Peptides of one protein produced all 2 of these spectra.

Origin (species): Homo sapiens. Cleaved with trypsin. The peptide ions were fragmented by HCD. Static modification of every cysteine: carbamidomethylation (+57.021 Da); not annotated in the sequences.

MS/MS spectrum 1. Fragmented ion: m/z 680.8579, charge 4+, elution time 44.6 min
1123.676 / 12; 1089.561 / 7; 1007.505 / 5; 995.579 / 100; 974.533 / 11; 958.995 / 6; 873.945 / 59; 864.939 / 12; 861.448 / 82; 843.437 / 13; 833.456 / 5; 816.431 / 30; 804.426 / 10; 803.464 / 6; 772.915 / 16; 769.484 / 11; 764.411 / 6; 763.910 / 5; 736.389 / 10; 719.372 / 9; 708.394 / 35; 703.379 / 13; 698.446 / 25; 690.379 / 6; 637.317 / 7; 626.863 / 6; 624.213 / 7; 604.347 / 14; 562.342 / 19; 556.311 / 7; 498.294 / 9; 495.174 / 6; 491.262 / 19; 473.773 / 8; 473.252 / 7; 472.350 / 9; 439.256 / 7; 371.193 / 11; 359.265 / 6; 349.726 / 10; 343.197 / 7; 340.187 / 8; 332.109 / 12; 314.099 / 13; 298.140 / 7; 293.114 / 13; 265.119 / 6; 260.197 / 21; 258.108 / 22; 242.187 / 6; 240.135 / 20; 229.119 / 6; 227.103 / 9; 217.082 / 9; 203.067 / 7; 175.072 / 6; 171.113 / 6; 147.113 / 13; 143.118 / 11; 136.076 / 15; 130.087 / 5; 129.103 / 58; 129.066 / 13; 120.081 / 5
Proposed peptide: AGEIKGFTGIDSEYEKPEAPELVLK, probability 99%
Matched peaks: 147.113 = y1 | 260.197 = y2 | 359.265 = y3 | 472.350 = y4 | 698.446 = y6 | 349.726 = y6^2 | 769.484 = y7 | 995.579 = y9 | 498.294 = y9^2 | 1123.676 = y10 | 562.342 = y10^2 | 626.863 = y11^2 | 708.394 = y12^2 | 772.915 = y13^2 | 816.431 = y14^2 | 873.945 = y15^2 | 958.995 = y17^2 | 129.066 = b2 | 258.108 = b3 | 371.193 = b4 | 556.311 = b6 | 703.379 = b7 | 804.426 = b8 | 861.448 = b9 | 974.533 = b10 | 1089.561 = b11 | 129.103 = y1-18 | 130.087 = y1-17 | 242.187 = y2-18 | 763.910 = y13-18^2 | 864.939 = y15-18^2 | 843.437 = b9-18 | 343.197 = a4 | 833.456 = a9 | 143.118 = internal GI-28 | 171.113 = internal GI | 175.072 = internal DS-28 | 203.067 = internal DS | 217.082 = internal SE | 227.103 = internal PE | 229.119 = internal ID | 265.119 = internal EY-28 | 293.114 = internal EY | 298.140 = internal PEA | 314.099 = internal DSE-18 | 332.109 = internal DSE | 340.187 = internal PEL | 439.256 = internal PELV | 495.174 = internal DSEY | 637.317 = internal PEAPEL | 120.081 = F immonium | 136.076 = Y immonium | 764.411 = y13-18^2 13C

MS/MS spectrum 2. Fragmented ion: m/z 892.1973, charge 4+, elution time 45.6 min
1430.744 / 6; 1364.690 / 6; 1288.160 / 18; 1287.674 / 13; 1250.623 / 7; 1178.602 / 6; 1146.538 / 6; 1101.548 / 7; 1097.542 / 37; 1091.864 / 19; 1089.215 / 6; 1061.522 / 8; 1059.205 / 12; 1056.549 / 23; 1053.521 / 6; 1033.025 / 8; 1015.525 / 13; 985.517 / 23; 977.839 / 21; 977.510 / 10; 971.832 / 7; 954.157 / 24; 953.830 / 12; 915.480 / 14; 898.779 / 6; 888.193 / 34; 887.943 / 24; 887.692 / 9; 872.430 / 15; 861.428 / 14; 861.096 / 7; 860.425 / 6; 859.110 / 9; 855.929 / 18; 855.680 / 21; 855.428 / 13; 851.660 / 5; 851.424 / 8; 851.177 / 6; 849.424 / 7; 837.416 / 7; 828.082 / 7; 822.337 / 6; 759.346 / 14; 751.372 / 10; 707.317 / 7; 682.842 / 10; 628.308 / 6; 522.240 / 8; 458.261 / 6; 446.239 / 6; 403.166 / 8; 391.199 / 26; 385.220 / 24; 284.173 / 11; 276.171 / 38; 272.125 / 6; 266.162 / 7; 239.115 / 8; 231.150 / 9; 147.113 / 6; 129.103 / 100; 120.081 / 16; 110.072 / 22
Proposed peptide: FKDMNADAVFAFQLRNPVHNGHALLMQDTHK, probability 99%
Matched peaks: 147.113 = y1 | 284.173 = y2 | 385.220 = y3 | 628.308 = y5 | 759.346 = y6 | 872.430 = y7 | 985.517 = y8 | 1056.549 = y9 | 1250.623 = y11 | 1364.690 = y12 | 682.842 = y12^2 | 751.372 = y13^2 | 849.424 = y15^2 | 1178.602 = y20^2 | 1287.674 = y22^2 | 915.480 = y24^3 | 953.830 = y25^3 | 977.510 = y26^3 | 1015.525 = y27^3 | 1059.205 = y28^3 | 1097.542 = y29^3 | 855.428 = y30^4 | 276.171 = b2 | 391.199 = b3 | 522.240 = b4 | 707.317 = b6 | 822.337 = b7 | 1033.025 = b18^2 | 1101.548 = b19^2 | 837.416 = b22^3 | 861.096 = b23^3 | 898.779 = b24^3 | 129.103 = y1-18 | 266.162 = y2-18 | 403.166 = b7-17^2 | 887.692 = parent-18^4 | 887.943 = parent-17^4 | 239.115 = internal TH | 110.072 = H immonium | 120.081 = F immonium | 855.680 = y30^4 13C | 855.929 = y30^4 13C2 | 861.428 = b23^3 13C | 888.193 = parent-17^4 13C | 954.157 = y25^3 13C | 977.839 = y26^3 13C

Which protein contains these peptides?
Bifunctional 3'-phosphoadenosine 5'-phosphosulfate synthase 1 (PAPSS1, O43252).

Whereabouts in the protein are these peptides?
AGEIKGFTGIDSEYEKPEAPELVLK (179-203), FKDMNADAVFAFQLRNPVHNGHALLMQDTHK (407-437).

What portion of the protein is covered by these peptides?
56 out of 624 residues (9%).